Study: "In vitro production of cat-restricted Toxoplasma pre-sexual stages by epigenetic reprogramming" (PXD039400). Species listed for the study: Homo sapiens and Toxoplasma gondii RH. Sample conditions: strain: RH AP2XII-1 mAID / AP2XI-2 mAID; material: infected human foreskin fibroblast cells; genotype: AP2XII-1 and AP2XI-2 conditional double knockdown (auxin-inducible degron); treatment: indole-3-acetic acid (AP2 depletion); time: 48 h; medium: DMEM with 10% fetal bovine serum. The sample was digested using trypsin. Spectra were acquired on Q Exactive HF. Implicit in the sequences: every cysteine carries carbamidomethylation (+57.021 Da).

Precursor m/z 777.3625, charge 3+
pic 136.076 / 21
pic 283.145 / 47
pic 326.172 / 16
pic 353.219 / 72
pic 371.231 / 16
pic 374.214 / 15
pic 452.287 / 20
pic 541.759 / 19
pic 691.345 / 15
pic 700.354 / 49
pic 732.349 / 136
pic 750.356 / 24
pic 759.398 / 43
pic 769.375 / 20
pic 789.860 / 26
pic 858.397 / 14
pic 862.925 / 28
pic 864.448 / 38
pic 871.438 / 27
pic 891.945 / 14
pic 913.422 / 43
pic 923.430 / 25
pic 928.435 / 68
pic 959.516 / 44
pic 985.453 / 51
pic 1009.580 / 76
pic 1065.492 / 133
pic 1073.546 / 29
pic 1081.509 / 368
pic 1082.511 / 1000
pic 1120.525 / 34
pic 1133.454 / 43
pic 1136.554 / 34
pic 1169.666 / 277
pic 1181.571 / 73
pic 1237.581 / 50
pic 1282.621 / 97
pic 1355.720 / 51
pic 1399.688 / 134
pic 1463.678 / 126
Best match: YFSSGPLDPETAHGYTM(+15.99)ELAK
How sure: 0.90
Modified residues: oxidation on M17; Bonds covered: 8 of 20; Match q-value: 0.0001; Protein: Dihydroorotate dehydrogenase (quinone), mitochondrial (BN1205_008750, B9QHU4); Order taken from the database: Y1-S4, G5-L7, P9-E10, Y15-K21
Annotation:
ion	m/z
y13++	732.349
y13-CH4SO	1399.688
y9	1065.492
y13	1463.678
y8	928.435
y11	1237.581
a2	283.145
y8-CH4SO	864.448
y10	1136.554
y7	871.438
y14++	789.860
y17++	923.430
Imm-Y	136.076
int. PLD	326.172
y6-NH3	691.345